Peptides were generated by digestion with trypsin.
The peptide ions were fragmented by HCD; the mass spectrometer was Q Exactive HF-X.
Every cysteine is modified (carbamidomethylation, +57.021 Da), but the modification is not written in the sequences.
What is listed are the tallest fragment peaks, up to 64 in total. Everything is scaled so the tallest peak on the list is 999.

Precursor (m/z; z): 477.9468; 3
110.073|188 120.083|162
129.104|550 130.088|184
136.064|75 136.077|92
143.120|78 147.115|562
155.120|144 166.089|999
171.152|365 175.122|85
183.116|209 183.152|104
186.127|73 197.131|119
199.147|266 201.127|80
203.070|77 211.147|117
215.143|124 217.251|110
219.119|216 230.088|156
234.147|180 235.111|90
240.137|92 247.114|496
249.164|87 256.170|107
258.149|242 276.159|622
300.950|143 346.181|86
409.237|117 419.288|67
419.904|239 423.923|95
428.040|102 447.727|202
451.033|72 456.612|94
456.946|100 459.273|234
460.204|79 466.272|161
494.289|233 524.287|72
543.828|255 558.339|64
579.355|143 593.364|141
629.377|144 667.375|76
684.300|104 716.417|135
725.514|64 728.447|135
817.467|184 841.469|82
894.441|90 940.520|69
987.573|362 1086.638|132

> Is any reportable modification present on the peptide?
Yes - oxidation on M2.

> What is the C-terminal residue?
Lysine (K).

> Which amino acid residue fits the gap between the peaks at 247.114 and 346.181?
The separation is 99.067, consistent with valine (V) at residue mass 99.068.

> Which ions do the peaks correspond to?
147.115 → y1+ +K
466.272 → y4+ +YGV
579.355 → y5+ +L
716.417 → y6+ +H
817.467 → y7+ +T
409.237 → y7++
987.573 → y9+ +GL
494.289 → y9++
1086.638 → y10+ +V
543.828 → y10++
593.364 → y11++ +V
247.114 → b2+ +VM[+15.9949]
346.181 → b3+ +V
129.104 → y1-H2O+
130.088 → y1-NH3+
183.116 → b2-CH4SO+
219.119 → a2+
456.612 → p-CH4SO+++
256.170 → internal VVG
110.073 → Imm-H
136.077 → Imm-Y
456.946 → p-CH4SO+++ 13C

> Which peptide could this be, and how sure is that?
VM[+15.9949]VVGLTHLYGVK (prob. 99%)

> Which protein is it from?
ATP synthase subunit a (atpB, A0A1D2LBR1, Brochothrix thermosphacta), residues 121 to 133.

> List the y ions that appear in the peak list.
y1, y4, y5, y6, y7, y9, y10 and y11.